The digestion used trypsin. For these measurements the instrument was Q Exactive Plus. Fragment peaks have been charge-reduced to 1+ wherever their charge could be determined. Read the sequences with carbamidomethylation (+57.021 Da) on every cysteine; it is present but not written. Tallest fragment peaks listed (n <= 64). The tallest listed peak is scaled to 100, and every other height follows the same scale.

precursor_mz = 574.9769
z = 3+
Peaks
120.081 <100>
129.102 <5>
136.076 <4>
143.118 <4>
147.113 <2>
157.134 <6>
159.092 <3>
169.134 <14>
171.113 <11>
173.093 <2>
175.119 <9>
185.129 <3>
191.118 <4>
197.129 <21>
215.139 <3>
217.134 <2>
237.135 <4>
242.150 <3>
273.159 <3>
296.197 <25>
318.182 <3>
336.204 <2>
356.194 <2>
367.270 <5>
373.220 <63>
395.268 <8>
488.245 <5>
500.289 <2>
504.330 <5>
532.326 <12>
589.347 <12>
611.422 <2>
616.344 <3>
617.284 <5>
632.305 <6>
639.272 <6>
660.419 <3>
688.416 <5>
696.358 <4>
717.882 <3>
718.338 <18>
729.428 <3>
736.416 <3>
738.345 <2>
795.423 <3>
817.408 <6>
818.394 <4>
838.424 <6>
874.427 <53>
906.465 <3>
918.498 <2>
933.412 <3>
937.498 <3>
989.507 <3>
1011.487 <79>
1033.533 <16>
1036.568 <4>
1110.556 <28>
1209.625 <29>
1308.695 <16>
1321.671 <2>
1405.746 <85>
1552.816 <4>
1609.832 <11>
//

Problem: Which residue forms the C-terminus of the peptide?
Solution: Residue: arginine (R).

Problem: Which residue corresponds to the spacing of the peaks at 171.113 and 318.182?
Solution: gap=147.069; residue=phenylalanine (F); residue mass=147.068

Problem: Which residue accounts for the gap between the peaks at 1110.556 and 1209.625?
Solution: That is a gap of 99.069, so it matches valine (V) (residue mass 99.068).

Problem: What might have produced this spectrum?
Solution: LGFPVVVHGVTEDPTR (near certain)

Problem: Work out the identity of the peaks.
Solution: y1 +R 175.119 | y3 +PT 373.220 | y4 +D 488.245 | y5 +E 617.284 | y6 +T 718.338 | y7 +V 817.408 | y8 +G 874.427 | y9 +H 1011.487 | y10 +V 1110.556 | y11 +V 1209.625 | y12 +V 1308.695 | y13 +P 1405.746 | y14 +F 1552.816 | y15 +G 1609.832 | b2 +LG 171.113 | b3 +F 318.182 | y3-17 356.194 | a2 143.118 | PV-28 internal 169.134 | PV internal 197.129 | VH internal 237.135 | PVV internal 296.197 | VVH internal 336.204 | PVVV internal 395.268 | PVVVH internal 532.326 | PVVVHG internal 589.347 | F immonium 120.081